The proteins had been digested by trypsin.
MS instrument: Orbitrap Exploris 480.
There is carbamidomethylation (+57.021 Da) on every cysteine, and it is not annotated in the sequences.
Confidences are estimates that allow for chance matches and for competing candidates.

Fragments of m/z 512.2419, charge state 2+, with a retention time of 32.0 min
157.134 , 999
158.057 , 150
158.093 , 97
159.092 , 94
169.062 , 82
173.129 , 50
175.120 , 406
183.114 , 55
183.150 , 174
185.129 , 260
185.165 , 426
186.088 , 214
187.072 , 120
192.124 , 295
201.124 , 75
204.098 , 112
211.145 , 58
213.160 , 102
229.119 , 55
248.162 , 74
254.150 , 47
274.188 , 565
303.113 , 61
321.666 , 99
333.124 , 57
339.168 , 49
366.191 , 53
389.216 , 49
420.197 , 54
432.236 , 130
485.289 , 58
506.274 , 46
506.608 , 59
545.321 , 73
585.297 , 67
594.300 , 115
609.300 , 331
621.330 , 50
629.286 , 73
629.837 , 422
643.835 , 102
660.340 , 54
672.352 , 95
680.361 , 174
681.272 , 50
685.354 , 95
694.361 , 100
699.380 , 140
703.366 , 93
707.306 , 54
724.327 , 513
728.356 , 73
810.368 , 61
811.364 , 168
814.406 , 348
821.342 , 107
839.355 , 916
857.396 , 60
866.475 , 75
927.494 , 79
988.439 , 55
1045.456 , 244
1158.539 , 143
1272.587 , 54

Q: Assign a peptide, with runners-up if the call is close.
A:
1. ALDDGYDVR	firm, 99%

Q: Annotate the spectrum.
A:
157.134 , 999 [a2]
158.057 , 150 [unknown]
158.093 , 97 [y1-NH3]
159.092 , 94 [unknown]
169.062 , 82 [unknown]
173.129 , 50 [unknown]
175.120 , 406 [y1]
183.114 , 55 [unknown]
183.150 , 174 [unknown]
185.129 , 260 [b2]
185.165 , 426 [unknown]
186.088 , 214 [unknown]
187.072 , 120 [unknown]
192.124 , 295 [unknown]
201.124 , 75 [LD-CO internal]
204.098 , 112 [unknown]
211.145 , 58 [unknown]
213.160 , 102 [unknown]
229.119 , 55 [LD internal]
248.162 , 74 [unknown]
254.150 , 47 [unknown]
274.188 , 565 [y2]
303.113 , 61 [unknown]
321.666 , 99 [unknown]
333.124 , 57 [unknown]
339.168 , 49 [unknown]
366.191 , 53 [unknown]
389.216 , 49 [y3]
420.197 , 54 [unknown]
432.236 , 130 [unknown]
485.289 , 58 [unknown]
506.274 , 46 [unknown]
506.608 , 59 [unknown]
545.321 , 73 [unknown]
585.297 , 67 [unknown]
594.300 , 115 [unknown]
609.300 , 331 [y5]
621.330 , 50 [unknown]
629.286 , 73 [unknown]
629.837 , 422 [unknown]
643.835 , 102 [unknown]
660.340 , 54 [unknown]
672.352 , 95 [unknown]
680.361 , 174 [unknown]
681.272 , 50 [unknown]
685.354 , 95 [unknown]
694.361 , 100 [unknown]
699.380 , 140 [unknown]
703.366 , 93 [unknown]
707.306 , 54 [y6-NH3]
724.327 , 513 [y6]
728.356 , 73 [unknown]
810.368 , 61 [unknown]
811.364 , 168 [unknown]
814.406 , 348 [unknown]
821.342 , 107 [y7-H2O]
839.355 , 916 [y7]
857.396 , 60 [unknown]
866.475 , 75 [unknown]
927.494 , 79 [unknown]
988.439 , 55 [unknown]
1045.456 , 244 [unknown]
1158.539 , 143 [unknown]
1272.587 , 54 [unknown]

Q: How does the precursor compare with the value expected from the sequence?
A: That is an error of +2.3 ppm, since the calculated m/z is 512.2407.

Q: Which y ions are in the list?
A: y1, y2, y3, y5, y6 and y7.

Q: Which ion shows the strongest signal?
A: The identity of the m/z 157.134 peak is a2: the first 2 residues (AL), charge 1+, minus CO.

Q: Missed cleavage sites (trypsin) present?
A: No, none.